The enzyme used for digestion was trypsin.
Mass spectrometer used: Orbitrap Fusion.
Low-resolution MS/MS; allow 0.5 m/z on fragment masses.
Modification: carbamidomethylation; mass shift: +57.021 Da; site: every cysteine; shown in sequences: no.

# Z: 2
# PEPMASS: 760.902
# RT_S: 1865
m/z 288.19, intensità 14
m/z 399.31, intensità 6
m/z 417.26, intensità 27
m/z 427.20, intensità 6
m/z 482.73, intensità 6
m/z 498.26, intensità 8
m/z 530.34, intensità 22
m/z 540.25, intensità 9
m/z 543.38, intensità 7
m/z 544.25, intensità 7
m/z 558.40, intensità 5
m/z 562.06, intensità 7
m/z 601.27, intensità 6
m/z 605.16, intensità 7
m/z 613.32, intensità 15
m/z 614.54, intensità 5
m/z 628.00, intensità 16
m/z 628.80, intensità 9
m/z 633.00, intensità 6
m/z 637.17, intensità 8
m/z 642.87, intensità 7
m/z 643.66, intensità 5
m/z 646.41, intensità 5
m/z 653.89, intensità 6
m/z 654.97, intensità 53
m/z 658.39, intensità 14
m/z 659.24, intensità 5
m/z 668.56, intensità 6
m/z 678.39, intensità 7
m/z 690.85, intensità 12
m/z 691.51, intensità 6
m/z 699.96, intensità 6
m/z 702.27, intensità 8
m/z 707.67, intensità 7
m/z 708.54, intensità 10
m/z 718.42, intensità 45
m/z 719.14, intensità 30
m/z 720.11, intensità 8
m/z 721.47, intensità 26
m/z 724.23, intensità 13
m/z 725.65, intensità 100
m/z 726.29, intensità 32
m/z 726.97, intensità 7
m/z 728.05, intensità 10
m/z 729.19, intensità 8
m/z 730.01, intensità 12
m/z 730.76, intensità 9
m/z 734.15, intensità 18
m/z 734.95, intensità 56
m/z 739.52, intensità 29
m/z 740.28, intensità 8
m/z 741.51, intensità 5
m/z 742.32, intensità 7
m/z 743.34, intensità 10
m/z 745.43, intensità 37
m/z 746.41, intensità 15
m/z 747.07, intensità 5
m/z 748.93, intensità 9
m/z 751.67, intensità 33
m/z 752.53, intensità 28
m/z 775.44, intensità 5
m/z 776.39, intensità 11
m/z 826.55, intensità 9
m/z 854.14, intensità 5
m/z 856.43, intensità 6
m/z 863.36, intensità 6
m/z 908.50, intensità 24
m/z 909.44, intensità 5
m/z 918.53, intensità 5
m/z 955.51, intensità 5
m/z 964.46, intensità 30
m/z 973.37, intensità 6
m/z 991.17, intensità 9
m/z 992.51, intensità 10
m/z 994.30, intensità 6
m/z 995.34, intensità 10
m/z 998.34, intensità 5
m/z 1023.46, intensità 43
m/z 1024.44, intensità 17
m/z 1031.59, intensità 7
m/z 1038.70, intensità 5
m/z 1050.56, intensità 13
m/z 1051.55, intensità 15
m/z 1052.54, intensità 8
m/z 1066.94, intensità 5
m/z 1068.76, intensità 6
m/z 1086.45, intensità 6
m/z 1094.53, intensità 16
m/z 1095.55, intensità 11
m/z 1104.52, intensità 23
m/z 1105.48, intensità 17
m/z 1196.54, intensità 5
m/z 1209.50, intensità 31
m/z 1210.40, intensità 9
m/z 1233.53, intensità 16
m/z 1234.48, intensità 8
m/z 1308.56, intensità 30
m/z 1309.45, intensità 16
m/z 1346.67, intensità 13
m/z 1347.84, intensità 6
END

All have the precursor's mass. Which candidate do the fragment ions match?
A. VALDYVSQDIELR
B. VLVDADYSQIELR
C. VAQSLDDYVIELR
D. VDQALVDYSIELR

Option B: VLVDADYSQIELR. Totals of matched b and y ions: 9 for A, 21 for B, 9 for C and 11 for D.

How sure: 99%
Identified fragments: y2 288.19, y3 417.26, y4 530.34, y5 658.39, y6 745.43, y7 908.50, y8 1023.46, y9 1094.53, y10 1209.50, y11 1308.56, y11++ 654.97, b4 427.20, b5 498.26, b6 613.32, b7 776.39, b8 863.36, b10 1104.52, b11 1233.53, b12 1346.67, b9-H2O 973.37, b10-H2O 1086.45, p-H2O++ 751.67, y5 isotope 659.24, y6 isotope 746.41, y7 isotope 909.44, y8 isotope 1024.44, y9 isotope 1095.55, b10 isotope 1105.48, y10 isotope 1210.40, b11 isotope 1234.48, y11 isotope 1309.45, b12 isotope 1347.84